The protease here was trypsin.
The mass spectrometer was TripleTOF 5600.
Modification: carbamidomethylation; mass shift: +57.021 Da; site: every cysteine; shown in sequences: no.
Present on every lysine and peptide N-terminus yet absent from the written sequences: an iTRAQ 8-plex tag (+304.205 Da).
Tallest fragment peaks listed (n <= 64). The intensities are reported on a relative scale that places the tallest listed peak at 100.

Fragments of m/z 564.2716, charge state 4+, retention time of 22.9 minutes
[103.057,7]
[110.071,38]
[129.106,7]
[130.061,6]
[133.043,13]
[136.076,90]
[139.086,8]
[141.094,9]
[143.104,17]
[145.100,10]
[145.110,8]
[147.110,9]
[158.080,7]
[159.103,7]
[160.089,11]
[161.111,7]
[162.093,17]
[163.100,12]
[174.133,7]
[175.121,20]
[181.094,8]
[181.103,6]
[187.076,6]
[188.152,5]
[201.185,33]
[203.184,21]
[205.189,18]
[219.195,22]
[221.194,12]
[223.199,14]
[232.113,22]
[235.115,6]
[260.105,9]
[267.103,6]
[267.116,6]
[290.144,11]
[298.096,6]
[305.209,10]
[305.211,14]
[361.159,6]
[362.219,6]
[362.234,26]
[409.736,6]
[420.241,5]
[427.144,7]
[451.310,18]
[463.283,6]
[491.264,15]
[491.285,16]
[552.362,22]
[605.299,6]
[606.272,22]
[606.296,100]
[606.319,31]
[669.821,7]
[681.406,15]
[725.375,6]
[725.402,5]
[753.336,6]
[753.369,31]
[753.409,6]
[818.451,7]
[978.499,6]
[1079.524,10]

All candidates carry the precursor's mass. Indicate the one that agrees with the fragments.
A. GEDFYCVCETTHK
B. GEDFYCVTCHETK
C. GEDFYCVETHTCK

B, sequence GEDFYCVTCHETK.

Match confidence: secure, 99%
Peak labels:
y1 +K	451.310
y2 +T	552.362
y3 +E	681.406
y4 +H	818.451
y4²⁺	409.736
y5 +C	978.499
y6 +T	1079.524
y8²⁺ +CV	669.821
b1 +G	362.234
b2 +E	491.285
b3 +D	606.296
b4 +F	753.369
a2	463.283
a4	725.375
int. CV	260.105
int. CH	298.096
imm. H	110.071
imm. C(cam)	133.043
imm. Y	136.076
whole tag	305.211